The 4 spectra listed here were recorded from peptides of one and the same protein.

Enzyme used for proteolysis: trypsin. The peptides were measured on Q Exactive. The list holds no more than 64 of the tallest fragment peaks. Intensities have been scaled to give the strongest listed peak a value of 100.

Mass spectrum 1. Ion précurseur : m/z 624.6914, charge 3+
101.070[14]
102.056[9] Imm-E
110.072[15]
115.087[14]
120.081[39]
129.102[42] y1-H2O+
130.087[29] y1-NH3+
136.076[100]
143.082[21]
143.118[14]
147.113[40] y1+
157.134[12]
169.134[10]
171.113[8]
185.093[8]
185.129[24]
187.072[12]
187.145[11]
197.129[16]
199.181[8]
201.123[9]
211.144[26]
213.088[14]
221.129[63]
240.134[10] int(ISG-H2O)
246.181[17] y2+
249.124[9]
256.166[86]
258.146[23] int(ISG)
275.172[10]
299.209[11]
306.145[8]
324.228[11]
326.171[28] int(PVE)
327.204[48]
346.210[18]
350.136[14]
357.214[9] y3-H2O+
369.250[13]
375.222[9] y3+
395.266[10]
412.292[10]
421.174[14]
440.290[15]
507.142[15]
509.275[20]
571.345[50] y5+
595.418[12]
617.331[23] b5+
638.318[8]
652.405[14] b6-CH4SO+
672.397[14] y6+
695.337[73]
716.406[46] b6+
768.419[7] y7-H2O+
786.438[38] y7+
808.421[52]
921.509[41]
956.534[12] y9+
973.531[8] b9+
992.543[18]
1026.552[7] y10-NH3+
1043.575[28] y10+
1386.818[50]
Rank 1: M(+15.99)KLVEVISGINTPVEVK
Probability: 99%
Close rivals: none
Likely interfering peptide: AALALIGEYAQK, 2+, precursor 624.36. Ions: b2+ 143.082, b3+ 256.166, y2+ 275.172, b4+ 327.204, y3+ 346.210, b5+ 440.290, y4+ 509.275, y5+ 638.318, y6+ 695.337, y7+ 808.421, y8+ 921.509, y9+ 992.543

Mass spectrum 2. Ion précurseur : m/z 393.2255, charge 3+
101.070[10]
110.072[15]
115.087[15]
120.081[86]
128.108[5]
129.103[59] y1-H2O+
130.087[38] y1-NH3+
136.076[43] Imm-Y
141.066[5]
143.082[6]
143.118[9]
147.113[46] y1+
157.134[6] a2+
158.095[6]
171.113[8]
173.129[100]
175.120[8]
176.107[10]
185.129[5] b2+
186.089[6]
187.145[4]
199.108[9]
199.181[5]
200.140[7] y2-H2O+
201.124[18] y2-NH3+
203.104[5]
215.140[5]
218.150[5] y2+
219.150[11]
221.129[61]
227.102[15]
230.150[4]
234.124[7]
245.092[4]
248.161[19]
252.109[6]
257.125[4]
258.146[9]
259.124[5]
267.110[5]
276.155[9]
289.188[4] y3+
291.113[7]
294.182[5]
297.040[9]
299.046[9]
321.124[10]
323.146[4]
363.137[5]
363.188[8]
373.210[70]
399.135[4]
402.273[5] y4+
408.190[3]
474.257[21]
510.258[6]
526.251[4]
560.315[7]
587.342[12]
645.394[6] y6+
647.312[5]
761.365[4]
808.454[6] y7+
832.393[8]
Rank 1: IAANYDKLAAK
Probability: 99%
Close rivals: none
Likely interfering peptide: TFVANHESFK, 3+, precursor 393.87. Ions: y2+ 294.182, y4+ 510.258, y5+ 647.312, y6+ 761.365, y7+ 832.393

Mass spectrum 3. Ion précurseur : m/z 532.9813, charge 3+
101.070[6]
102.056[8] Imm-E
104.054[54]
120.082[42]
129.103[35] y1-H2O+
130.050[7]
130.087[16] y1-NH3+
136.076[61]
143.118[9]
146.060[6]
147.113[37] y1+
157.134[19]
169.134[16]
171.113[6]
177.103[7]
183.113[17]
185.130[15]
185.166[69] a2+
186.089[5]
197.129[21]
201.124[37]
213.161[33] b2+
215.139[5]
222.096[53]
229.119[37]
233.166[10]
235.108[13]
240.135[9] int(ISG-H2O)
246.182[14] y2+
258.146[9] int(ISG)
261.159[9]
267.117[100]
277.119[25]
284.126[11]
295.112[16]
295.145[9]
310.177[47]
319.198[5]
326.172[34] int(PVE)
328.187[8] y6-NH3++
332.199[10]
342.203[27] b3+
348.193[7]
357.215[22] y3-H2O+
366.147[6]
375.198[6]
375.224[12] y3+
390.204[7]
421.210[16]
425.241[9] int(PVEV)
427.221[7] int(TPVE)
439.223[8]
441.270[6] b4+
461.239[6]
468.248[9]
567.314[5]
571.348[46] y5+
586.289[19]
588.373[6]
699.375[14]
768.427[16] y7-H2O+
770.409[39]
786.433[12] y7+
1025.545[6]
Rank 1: LVEVISGINTPVEVK
Probability: 99%
Close rivals: none
Likely interfering peptide: MYALFEYK, 2+, precursor 532.76. Ions: b2+ 295.112, y2+ 310.177, b3+ 366.147, y3+ 439.223, y4+ 586.289, y5+ 699.375, y6+ 770.409

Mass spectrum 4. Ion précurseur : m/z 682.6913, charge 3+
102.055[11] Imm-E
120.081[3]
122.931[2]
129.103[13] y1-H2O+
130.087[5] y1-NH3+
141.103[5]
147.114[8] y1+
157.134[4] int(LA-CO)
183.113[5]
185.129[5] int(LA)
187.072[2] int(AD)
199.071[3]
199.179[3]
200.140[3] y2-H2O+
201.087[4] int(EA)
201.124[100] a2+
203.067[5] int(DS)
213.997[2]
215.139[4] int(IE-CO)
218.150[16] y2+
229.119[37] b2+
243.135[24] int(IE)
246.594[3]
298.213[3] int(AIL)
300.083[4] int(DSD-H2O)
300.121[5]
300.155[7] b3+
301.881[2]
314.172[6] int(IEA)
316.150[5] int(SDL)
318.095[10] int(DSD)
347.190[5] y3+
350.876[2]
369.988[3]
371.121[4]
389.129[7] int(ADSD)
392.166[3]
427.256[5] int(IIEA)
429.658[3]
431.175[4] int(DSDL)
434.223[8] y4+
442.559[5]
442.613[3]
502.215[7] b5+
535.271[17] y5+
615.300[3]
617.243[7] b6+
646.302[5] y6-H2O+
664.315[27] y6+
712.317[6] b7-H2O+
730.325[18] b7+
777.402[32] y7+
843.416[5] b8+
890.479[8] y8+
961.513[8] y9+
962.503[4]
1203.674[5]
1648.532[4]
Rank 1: DLADSDLIIEAILETSEAK
Probability: 99%
Close rivals: none

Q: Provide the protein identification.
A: 3-hydroxybutyryl-CoA dehydrogenase (HMPREF9195_00258, A0AA87TFI9, Treponema medium).

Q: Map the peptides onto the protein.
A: IAANYDKLAAK (44-54), DLADSDLIIEAILETSEAK (76-94), MKLVEVISGINTPVEVK (143-159), LVEVISGINTPVEVK (145-159).

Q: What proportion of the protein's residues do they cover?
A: They cover 47 of 279 residues (17%).